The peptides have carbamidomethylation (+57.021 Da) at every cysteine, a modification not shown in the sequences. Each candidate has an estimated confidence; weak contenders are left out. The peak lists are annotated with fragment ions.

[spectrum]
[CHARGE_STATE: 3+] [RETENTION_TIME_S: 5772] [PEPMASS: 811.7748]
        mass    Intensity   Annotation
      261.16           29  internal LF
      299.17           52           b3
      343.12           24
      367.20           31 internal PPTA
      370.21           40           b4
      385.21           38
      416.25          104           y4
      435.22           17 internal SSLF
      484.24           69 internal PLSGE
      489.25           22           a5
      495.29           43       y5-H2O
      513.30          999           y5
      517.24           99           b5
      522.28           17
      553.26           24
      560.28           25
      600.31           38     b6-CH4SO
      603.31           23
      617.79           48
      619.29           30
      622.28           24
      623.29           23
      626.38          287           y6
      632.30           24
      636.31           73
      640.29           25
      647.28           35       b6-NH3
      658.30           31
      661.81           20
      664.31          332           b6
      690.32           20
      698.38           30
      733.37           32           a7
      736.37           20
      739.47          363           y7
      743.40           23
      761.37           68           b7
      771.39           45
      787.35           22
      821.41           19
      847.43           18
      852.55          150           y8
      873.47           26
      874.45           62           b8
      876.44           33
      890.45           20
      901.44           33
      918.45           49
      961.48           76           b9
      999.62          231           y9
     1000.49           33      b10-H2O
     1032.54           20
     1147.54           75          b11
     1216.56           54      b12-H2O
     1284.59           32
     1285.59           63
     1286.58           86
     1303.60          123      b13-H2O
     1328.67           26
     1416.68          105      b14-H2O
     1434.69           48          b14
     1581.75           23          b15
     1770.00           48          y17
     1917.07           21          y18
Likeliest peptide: AQVAM[+15.9949]FPLSGESSLFILLPPTAK
Posterior probability: 99%
Mods: oxidation on M5
Chemical formula: C113H181N25O32S
Theoretical neutral mass: 2432.3025 Da
Precursor mass error: +0.0 ppm
Intensity explained: 78%
Bond coverage: 14 of 22

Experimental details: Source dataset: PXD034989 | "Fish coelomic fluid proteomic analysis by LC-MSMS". The digestion used trypsin. Instrument of acquisition: timsTOF Pro.